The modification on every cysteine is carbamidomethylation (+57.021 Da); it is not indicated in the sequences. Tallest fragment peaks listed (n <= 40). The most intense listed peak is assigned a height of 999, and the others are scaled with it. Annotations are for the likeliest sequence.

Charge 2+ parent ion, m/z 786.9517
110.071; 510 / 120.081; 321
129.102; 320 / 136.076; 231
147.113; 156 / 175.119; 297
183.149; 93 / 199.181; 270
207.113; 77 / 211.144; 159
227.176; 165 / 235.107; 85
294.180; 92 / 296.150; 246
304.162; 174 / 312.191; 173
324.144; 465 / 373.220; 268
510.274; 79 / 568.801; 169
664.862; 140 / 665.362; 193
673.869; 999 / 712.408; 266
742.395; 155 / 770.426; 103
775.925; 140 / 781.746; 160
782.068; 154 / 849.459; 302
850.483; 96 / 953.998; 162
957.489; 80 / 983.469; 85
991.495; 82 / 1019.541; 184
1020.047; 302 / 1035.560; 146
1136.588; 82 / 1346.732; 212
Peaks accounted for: {"175.12": "y1 +R", "712.41": "y6", "849.46": "y7 +H", "1035.56": "y8 +W", "1136.59": "y9 +T", "568.80": "y9²⁺", "1346.73": "y11 +PL", "673.87": "y11²⁺", "227.18": "b2 +LL", "664.86": "y11-H2O²⁺", "665.36": "y11-NH3²⁺", "199.18": "a2", "183.15": "int(LP-CO)", "211.14": "int(LP)", "294.18": "int(PLT-H2O)", "296.15": "int(WH-CO)", "312.19": "int(PLT)", "324.14": "int(WH)", "110.07": "H immonium"}
Shortlist:
1. LLPLTWHSHISLR (prob. 99%)
Modified residues: none
Calculated mass: 1571.8936 Da
Mass error: -3.0 ppm
Bond coverage: 6 of 12
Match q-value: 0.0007
Measured neutral mass: 1571.889 Da
Order not fixed by the main ion series: P3-L4, S8-L12

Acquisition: Source species: Nematostella vectensis. Eggs dejellied with cysteine; lysis in 8 M urea/ammonium bicarbonate, DTT/iodoacetamide, trypsin digestion, C18 StageTip desalting; nanoUHPLC 180-min gradient on 50 cm PepMap C18, Q Exactive Plus, data-dependent top-15 HCD. The protein sample was treated with trypsin for digestion. MS/MS fragmentation: HCD.